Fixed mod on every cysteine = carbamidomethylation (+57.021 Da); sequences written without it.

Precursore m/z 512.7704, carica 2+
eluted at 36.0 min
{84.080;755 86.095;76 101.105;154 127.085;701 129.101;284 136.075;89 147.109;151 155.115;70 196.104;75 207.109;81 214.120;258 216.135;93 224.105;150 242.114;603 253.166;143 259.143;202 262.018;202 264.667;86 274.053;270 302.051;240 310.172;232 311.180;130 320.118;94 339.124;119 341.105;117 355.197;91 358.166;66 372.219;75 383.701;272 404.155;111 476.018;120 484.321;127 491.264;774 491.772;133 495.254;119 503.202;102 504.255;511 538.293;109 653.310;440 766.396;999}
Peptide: SK(carb)IDEVYK, 85%
Modified residues: carbamylation on K2 | Elemental formula: C45H73N11O16 | Theoretical neutral mass: 1023.5237 Da | Precursor mass error: +2.5 ppm | Share of listed intensity explained: 50% | From protein: proline dehydrogenase (yusM, I3R1E5) | Residues: 176-183 | Observed mass: 1023.526 Da
Fragment ions: 84.080 = K-NH3 immonium | 86.095 = L/I immonium | 129.101 = y1-H2O | 136.075 = Y immonium | 242.114 = b2-NH3 | 259.143 = b2 | 310.172 = y2 | 355.197 = b3-NH3 | 372.219 = b3 | 383.701 = y6^2 | 504.255 = parent-NH3^2 | 538.293 = y4 | 653.310 = y5 | 766.396 = y6

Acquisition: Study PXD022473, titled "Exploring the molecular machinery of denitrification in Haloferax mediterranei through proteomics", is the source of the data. Derived from Haloferax mediterranei ATCC 33500. Experimental condition: strain: R-4 (ATCC 33500); material: membrane fraction (detergent micelles); genotype: wild type; treatment: anaerobic with 50 mM nitrate (denitrifying); time: 6 days anaerobic incubation; medium: 20% salt water with 0.5% yeast extract; extract: Triton X-100 solubilised membrane proteins; method: reversed-phase peptide LC, positive ESI QTOF, Auto MS/MS. Digestion was done with trypsin. Fragmentation used: CID.